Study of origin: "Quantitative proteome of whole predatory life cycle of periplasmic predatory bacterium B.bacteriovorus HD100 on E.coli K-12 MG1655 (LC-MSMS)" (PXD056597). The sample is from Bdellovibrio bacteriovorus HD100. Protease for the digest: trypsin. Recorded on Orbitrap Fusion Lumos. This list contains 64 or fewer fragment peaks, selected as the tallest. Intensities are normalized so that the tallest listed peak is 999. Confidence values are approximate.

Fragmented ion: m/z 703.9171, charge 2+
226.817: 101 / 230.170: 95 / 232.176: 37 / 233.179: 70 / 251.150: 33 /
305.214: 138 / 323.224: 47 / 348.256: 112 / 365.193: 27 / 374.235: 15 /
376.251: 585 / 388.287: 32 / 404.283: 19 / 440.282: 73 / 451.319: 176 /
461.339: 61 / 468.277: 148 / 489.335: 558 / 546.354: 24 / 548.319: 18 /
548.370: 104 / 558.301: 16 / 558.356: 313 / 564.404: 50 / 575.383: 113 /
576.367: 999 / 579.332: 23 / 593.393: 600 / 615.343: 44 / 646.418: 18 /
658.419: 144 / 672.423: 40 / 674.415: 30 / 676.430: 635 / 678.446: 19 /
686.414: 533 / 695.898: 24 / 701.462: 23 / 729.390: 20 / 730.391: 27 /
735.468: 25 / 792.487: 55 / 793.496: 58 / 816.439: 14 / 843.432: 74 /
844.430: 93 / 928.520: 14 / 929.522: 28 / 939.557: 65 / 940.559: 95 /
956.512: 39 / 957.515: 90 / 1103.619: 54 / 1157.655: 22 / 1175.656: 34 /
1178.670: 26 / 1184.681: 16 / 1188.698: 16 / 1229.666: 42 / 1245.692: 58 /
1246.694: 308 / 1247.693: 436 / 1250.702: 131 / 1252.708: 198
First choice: [TMTpro]-YFGGNIK[TMTpro]
Confidence: fairly confident, 90%
PTMs: a TMTpro tag on the N-terminus and a TMTpro tag on K7
Formula: C54[13C]14H105N11[15N]4O16
Monoisotopic mass: 1405.8215 Da
Error: -1.3 ppm
Share of listed intensity explained: 12%
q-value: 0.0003
Protein match: Flagellar motor protein MotB (motB, Q6MIX5)
Location: 65-71
Species: Bdellovibrio bacteriovorus
Fragment assignments:
- 451.319: y1
- 468.277: b1
- 305.214: whole tag
- 843.432: b5
- 440.282: a1
- 939.557: y6
- 792.487: y5
- 564.404: y2
- 615.343: b2
- 956.512: b6
- 735.468: y4
- 729.390: b4
- 678.446: y3
- 928.520: a6